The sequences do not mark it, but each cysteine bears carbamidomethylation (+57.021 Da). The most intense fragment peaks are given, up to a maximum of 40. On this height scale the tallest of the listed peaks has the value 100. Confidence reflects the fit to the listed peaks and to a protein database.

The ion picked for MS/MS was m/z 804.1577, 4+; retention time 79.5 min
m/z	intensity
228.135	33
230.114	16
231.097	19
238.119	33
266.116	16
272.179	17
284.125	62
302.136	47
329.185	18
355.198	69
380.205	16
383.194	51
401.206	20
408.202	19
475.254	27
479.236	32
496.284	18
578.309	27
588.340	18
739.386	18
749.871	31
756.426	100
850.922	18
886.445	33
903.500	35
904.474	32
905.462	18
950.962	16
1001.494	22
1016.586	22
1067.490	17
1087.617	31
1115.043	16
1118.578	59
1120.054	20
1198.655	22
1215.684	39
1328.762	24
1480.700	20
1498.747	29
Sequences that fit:
1) ETAVVAGAAAHPGAEACNAHIQALFPALGAEAK	0.90
Molecular formula: C140H221N41O44S
Precursor error: -0.6 ppm
Share of listed intensity explained: 57%
Backbone bonds with an ion: 14 of 32
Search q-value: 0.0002
Source protein: Pyrophosphate--fructose 6-phosphate 1-phosphotransferase (BN1205_067980, B9Q857)
Order taken from the database: E1-T2, A6-H11, P12-H20, P26-A27, G29-E31, A32-K33
What each peak is: internal VAG (228.135), b2 (231.097), b3-H2O (284.125), b3 (302.136), y3-H2O (329.185), b4-H2O (383.194), b4 (401.206), y5 (475.254), y6 (588.340), y8 (756.426), y9 (903.500), y28^3 (905.462), y10 (1016.586), y11 (1087.617), y22^2 (1118.578), y12-NH3 (1198.655), y12 (1215.684), y13 (1328.762), b31^2 (1498.747)

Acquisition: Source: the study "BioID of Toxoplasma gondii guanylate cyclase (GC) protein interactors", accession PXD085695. The sample under study is from Toxoplasma gondii RH. The sample: strain: RH; material: tachyzoites (purified from human foreskin fibroblasts); treatment: biotin 160 µM; time: 18 h; medium: D10 medium on human foreskin fibroblasts; extract: streptavidin pull-down of biotinylated proteins, on-bead trypsin digest. The peptides come from proteins digested with trypsin. The data come from Q Exactive.